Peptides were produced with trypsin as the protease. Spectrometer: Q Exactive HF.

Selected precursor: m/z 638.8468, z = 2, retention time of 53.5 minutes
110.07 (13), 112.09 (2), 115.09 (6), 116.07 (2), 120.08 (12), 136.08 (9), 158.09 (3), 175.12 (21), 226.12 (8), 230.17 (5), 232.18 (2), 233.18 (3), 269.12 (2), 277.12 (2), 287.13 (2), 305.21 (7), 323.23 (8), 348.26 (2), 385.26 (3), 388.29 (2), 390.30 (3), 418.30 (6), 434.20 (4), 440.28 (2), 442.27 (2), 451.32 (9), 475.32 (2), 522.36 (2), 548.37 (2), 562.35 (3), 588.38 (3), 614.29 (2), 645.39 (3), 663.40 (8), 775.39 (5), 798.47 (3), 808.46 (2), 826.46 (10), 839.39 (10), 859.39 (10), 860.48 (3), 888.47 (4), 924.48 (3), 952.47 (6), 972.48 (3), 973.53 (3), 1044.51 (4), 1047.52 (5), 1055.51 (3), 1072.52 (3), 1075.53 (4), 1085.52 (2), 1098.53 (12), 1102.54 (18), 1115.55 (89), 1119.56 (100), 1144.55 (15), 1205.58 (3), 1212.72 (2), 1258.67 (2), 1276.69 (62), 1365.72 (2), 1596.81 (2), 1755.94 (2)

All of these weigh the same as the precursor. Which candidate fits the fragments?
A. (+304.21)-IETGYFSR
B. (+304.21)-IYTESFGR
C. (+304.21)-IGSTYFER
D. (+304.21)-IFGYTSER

(C)
The counts of b and y ions that match are 3 for A, 3 for B, 9 for C and 4 for D.

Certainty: high
Labelled peaks: 112.09 is imm(R-NH3) | 120.08 is imm(F) | 136.08 is imm(Y) | 158.09 is y1-NH3 | 175.12 is y1 | 287.13 is y2-NH3 | 305.21 is cleaved tag | 390.30 is a1 | 418.30 is b1 | 434.20 is y3-NH3 | 475.32 is b2 | 562.35 is b3 | 614.29 is y4 | 645.39 is b4-H2O | 663.40 is b4 | 798.47 is a5 | 808.46 is b5-H2O | 826.46 is b5 | 859.39 is y7 | 973.53 is b6 | 1276.69 is precursor